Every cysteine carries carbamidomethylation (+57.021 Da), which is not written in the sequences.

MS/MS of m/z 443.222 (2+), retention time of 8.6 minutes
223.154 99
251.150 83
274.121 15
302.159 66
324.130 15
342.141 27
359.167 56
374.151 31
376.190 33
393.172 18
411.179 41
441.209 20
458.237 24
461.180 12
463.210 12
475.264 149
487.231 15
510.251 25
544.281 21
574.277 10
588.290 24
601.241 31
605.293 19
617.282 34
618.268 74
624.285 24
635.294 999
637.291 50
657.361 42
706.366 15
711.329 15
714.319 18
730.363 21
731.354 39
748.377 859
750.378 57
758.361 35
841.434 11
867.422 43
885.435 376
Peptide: HLCVNSR
Conf.: 99%
PTMs: only the fixed ones
Chemical formula: C35H60N14O11S
Monoisotopic mass: 884.4287 Da
Explained intensity: 86%
Bonds covered: 6 of 6
Species: Flavobacterium johnsoniae
Measured neutral mass: 884.429 Da
Order not shown by the fragments: none
Peak assignments: a(2) at 223.154 | b(2) at 251.150 | internal LC at 274.121 | y(3)-NH3 at 359.167 | internal CVN at 374.151 | y(3) at 376.190 | b(3)-H2O at 393.172 | b(3) at 411.179 | y(4)-NH3 at 458.237 | internal CVNS at 461.180 | y(4) at 475.264 | internal LCVN at 487.231 | b(4) at 510.251 | y(5)-H2O at 617.282 | y(5)-NH3 at 618.268 | b(5) at 624.285 | y(5) at 635.294 | b(6) at 711.329 | y(6)-H2O at 730.363 | y(6)-NH3 at 731.354 | y(6) at 748.377 | parent at 885.435

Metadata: Sample source (organism): Flavobacterium johnsoniae. Membranes pelleted by ultracentrifugation, inner membrane solubilized with N-lauroylsarcosine; FASP trypsin digestion; nanoElute2 60 min gradient, C18 25 cm column; timsTOF Pro PASEF; PEAKS label-free quantification. Protease: trypsin. The instrument was timsTOF Pro.